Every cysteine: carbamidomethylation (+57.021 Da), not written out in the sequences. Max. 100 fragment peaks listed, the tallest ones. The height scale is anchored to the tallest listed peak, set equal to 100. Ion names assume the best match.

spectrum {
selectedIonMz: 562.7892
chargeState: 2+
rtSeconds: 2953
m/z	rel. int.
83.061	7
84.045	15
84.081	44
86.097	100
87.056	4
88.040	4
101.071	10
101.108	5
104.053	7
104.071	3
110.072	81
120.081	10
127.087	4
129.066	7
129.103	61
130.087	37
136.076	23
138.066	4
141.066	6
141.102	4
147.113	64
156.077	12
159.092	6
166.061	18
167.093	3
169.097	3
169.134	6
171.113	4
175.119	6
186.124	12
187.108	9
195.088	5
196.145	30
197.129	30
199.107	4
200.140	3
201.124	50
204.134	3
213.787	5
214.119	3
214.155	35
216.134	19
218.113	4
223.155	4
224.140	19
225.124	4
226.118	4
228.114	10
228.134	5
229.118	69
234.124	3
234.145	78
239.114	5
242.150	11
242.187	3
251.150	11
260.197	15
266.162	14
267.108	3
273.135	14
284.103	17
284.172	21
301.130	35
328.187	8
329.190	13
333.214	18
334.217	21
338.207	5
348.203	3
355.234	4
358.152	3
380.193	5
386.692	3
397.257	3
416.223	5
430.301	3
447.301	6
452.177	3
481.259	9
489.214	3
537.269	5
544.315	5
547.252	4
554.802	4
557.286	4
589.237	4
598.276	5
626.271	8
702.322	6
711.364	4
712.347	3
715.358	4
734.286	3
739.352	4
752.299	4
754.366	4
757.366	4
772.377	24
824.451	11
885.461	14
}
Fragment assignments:
  147.113 y1
  260.197 y2
  430.301 y4
  824.451 y8
  481.259 y9++
  301.130 b2
  358.152 b3
  752.299 b7
  129.103 y1-H2O
  130.087 y1-NH3
  242.187 y2-H2O
  734.286 b7-H2O
  273.135 a2
  84.081 imm(K-NH3)
  86.097 imm(L/I)
  101.108 imm(K)
  110.072 imm(H)
  136.076 imm(Y)
Interpretation: YHGSYSGILK - 99%
Monoisotopic mass: 1123.5662 Da
Precursor mass error: -2.1 ppm
Bonds covered: 7 of 9
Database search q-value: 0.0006
Order taken from the database: S4-S6

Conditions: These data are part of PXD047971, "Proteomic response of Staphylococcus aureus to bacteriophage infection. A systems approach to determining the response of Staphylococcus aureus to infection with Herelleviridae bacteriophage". Species of origin: Staphylococcus aureus. Sample conditions: strain: SA191REV (sequence type 239); material: cells; medium: LB. Protein cleavage by trypsin. Source instrument: Q Exactive HF.